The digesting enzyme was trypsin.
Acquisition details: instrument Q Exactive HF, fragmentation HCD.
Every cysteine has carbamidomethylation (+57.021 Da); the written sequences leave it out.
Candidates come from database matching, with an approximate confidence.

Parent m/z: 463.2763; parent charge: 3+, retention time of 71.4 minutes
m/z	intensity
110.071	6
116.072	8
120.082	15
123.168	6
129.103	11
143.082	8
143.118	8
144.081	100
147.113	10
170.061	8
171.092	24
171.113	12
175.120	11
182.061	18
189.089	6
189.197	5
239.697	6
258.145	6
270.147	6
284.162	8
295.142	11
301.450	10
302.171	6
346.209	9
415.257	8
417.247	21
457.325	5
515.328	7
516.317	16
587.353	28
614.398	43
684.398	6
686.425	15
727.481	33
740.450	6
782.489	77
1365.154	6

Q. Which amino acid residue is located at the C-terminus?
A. Lysine (K)

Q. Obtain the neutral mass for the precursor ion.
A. 1386.807 Da = 3 × (m/z − 1.00728).

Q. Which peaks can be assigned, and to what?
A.
- y1-H2O+, 129.10
- y1+, 147.11
- b2+, 189.09
- y2-NH3+, 258.15
- b3-H2O+, 284.16
- b3+, 302.17
- y3+, 346.21
- b4+, 415.26
- y4+, 417.25
- y5+, 516.32
- y6+, 587.35
- b7-H2O+, 684.40
- y7+, 686.43

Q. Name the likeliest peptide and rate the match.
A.
- STILSTVVAVAAQK	very strong, 99%